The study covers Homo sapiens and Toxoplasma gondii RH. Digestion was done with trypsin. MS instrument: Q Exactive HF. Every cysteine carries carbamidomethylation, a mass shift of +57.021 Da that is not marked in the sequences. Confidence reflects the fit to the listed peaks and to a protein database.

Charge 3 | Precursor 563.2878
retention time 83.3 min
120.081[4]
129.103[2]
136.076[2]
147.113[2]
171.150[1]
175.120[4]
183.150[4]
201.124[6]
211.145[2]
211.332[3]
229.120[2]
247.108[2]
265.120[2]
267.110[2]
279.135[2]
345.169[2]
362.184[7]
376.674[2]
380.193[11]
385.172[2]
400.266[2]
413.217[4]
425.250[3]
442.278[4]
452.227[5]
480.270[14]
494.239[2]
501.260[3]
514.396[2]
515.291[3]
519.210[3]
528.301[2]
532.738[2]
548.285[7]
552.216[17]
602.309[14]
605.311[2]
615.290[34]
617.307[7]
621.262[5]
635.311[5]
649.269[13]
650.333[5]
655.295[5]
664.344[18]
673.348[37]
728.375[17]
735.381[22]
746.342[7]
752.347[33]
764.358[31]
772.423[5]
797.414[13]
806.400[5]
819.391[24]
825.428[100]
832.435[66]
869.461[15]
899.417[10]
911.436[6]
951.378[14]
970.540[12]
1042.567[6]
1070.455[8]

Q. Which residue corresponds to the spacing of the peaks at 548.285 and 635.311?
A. Delta = 87.026; match: serine (S) (residue mass 87.032).

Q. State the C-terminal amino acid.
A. Arginine, R.

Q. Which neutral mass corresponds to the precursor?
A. The expression (m/z − 1.00728) × 3 evaluates to 1686.842 Da.

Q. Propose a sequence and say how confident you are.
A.
1. HELPASEVPLYYNR 0.99

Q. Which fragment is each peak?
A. 175.120 [y1 +R], 452.227 [y3 +YN], 615.290 [y4 +Y], 728.375 [y5 +L], 825.428 [y6 +P], 413.217 [y6++], 267.110 [b2 +HE], 380.193 [b3 +L], 548.285 [b5 +PA], 635.311 [b6 +S], 764.358 [b7 +E], 362.184 [b3-H2O], 617.307 [b6-H2O], 746.342 [b7-H2O], 385.172 [internal PASE], 136.076 [immonium Y]
Looks chimeric with: VVDKDFDPVACGPIR/3 at m/z 563.29, with 442.278 [y4], 602.309 [y5], 673.348 [y6], 819.391 [b7]